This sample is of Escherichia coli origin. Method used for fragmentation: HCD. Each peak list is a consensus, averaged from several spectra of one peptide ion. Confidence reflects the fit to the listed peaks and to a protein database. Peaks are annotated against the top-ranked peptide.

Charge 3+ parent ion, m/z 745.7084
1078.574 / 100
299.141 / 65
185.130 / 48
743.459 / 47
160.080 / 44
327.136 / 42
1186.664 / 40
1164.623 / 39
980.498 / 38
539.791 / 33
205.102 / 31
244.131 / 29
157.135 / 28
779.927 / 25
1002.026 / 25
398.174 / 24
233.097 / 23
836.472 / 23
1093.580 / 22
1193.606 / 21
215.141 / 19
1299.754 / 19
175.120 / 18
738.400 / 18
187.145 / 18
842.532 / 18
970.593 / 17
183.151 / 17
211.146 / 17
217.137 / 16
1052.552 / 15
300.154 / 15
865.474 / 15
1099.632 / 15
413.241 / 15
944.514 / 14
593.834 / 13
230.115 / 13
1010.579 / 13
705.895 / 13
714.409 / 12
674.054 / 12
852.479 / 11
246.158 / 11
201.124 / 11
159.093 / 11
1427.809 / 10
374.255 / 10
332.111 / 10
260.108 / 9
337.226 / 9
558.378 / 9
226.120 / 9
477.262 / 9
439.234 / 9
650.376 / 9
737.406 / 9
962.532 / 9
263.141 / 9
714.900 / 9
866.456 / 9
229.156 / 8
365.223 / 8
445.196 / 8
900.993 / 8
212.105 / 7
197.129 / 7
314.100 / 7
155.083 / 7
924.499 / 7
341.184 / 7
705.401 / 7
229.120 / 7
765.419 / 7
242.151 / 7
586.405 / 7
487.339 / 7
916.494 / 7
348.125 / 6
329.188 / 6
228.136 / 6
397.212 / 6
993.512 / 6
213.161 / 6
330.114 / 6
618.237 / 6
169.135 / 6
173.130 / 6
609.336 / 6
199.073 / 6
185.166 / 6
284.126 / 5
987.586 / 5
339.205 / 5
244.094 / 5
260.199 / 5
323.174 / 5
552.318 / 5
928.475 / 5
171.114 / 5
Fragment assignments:
y1+	175.120
y2+	246.158
y3+	374.255
y4+	487.339
y5+	558.378
y7+	743.459
y8+	842.532
y9+	970.593
y10+	1099.632
y11+	1186.664
y11++	593.834
y12+	1299.754
y12++	650.376
y13+	1427.809
y13++	714.409
y14++	779.927
y15++	836.472
y16++	900.993
y17++	944.514
y18++	1002.026
y19++	1052.552
b2+	233.097
b3+	348.125
y13-H2O++	705.401
y13-NH3++	705.895
y18-NH3++	993.512
b3-H2O+	330.114
a2+	205.102
int(DSE-H2O)	314.100
int(QLS)	329.188
int(DSE)	332.111
int(DSEL)	445.196
y13++ M+1	714.900
Suggested sequence: MTDSELMQLSEQVGQALKAR
Certainty: secure, 99%
Modifications: none
Chemical formula: C92H159N27O33S2
Monoisotopic mass: 2234.1035 Da
Matched intensity: 33%
Cleavages seen: 18 of 19
Protein match: Nicotinamide-nucleotide amidohydrolase PncC (pncC, P0A6G3)
Protein's organism: Escherichia coli
Order not fixed by the main ion series: G14-Q15